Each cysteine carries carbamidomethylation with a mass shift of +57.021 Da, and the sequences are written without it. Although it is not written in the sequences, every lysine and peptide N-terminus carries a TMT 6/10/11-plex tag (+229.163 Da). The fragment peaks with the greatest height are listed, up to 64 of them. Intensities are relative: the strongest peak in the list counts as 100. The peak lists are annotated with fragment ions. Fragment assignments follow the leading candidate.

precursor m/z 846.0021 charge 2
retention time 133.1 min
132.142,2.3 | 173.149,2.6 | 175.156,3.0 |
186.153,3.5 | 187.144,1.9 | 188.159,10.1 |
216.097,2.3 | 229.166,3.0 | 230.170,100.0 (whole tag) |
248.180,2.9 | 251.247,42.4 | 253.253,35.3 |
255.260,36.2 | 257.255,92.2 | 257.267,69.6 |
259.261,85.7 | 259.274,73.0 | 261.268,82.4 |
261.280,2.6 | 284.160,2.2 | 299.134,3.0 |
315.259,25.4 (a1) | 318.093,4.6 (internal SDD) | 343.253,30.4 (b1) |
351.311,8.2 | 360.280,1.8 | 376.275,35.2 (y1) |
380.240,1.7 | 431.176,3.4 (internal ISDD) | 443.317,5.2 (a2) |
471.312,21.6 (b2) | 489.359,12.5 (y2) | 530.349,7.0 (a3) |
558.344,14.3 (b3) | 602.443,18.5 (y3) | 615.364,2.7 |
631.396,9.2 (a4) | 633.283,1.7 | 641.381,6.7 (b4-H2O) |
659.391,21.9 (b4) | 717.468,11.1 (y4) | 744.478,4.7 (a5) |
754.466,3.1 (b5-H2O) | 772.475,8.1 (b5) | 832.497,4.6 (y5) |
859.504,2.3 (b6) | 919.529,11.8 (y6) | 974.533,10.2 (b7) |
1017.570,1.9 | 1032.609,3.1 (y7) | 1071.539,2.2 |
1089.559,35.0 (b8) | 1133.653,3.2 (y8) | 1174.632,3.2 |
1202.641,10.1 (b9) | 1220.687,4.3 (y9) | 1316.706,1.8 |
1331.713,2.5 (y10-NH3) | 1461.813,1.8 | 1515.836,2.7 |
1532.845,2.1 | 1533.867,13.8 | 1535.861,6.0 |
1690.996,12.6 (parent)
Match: LQSTISDDLIK [99%]
Mods: only the fixed ones
Molecular formula: C69[13C]8H133N15[15N]2O24
Monoisotopic mass: 1689.9918 Da
Intensity explained: 42%
Bond coverage: 10 of 10
Order not shown by the fragments: none

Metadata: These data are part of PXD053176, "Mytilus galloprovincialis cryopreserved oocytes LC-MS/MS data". Origin (species): Mytilus galloprovincialis. Sample details: material: oocytes; multiplexed conditions: seawater control, DMSO 1.5 M, ethylene glycol 1.5 M, each cryoprotectant with flash freezing or monitored slow freezing; fraction: 5. Digestion of the proteins employed trypsin. Instrument used: LTQ Orbitrap Elite.